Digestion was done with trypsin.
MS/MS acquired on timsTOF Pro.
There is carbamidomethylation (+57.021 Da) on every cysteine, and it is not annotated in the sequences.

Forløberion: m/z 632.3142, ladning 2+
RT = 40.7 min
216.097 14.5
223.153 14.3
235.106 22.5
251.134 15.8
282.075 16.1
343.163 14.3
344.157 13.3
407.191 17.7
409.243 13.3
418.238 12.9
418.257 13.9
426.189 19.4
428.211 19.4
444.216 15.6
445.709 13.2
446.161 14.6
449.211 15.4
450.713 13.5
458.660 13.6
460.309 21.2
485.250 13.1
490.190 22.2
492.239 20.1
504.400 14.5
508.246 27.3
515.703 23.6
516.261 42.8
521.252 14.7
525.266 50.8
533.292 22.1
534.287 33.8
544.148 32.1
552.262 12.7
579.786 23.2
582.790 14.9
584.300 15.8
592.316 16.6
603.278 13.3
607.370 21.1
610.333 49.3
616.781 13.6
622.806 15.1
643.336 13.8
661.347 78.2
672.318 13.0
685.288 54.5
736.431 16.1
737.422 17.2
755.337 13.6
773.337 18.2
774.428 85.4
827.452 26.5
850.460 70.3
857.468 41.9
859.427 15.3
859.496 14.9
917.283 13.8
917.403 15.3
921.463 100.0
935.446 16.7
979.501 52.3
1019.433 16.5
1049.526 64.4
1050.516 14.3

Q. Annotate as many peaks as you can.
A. 343.16 -> b3, 428.21 -> int(LQDA), 490.19 -> b4, 516.26 -> y5-NH3, 525.27 -> y9 2+, 533.29 -> y5, 603.28 -> b5, 643.34 -> y6-H2O, 661.35 -> y6, 774.43 -> y7, 857.47 -> y8-CH4SO, 917.40 -> b8, 921.46 -> y8, 1049.53 -> y9

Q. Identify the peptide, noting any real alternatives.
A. DVQM(+15.99)LQDAISK (99%)

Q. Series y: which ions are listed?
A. y5, y6, y7, y8 and y9.

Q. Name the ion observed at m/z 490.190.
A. The ion b4 accounts for m/z 490.190: the first 4 residues (DVQM), charge 1+.